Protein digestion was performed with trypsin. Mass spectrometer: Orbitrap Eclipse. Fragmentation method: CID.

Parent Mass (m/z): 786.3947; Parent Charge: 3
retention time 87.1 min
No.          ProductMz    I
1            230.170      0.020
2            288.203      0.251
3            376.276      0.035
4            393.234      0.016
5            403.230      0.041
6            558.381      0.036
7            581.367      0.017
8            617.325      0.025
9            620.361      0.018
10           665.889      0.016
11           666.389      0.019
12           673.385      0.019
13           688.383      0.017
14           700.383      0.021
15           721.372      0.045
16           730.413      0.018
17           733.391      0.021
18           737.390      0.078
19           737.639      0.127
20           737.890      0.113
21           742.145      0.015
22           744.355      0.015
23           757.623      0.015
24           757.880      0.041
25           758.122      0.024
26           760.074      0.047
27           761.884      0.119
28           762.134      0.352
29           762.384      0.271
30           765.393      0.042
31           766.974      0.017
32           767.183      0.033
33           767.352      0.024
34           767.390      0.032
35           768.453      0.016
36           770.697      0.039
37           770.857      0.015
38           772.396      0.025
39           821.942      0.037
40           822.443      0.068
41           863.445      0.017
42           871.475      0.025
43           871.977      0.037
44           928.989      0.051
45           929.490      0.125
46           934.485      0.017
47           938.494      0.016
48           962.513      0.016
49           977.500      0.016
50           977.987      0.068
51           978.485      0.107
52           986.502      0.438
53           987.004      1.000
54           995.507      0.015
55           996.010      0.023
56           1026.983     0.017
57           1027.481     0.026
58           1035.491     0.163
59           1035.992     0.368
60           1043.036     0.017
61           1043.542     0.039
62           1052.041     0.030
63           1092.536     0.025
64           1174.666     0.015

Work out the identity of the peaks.
* 288.203 = y2
* 403.230 = y3
* 617.325 = y5
* 393.234 = b1
* 620.361 = b3
* 863.445 = b5
* 962.513 = b6
* 1174.666 = b8
* 665.889 = b9++
* 730.413 = b10++
* 977.987 = b14++
* 1035.491 = b15++
* 821.942 = b12-H3PO4++
* 871.475 = b13-H3PO4++
* 928.989 = b14-H3PO4++
* 986.502 = b15-H3PO4++
* 1026.983 = b15-NH3++
* 1043.036 = b16-H3PO4++
* 230.170 = whole tag
* 666.389 = b9++ 13C
* 822.443 = b12-H3PO4++ 13C
* 871.977 = b13-H3PO4++ 13C
* 978.485 = b14++ 13C
* 987.004 = b15-H3PO4++ 13C
* 1027.481 = b15-NH3++ 13C
* 1035.992 = b15++ 13C
* 1043.542 = b16-H3PO4++ 13C

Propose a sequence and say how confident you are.
(tmt)-YINENVIVRENS(ph)VDDLR
Confidence: confident

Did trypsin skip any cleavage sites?
The sequence shows 1: after R9.

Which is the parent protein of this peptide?
Protein phosphatase PPM11, putative (PF3D7_1208900, Q8I5V9), residues 723 to 739.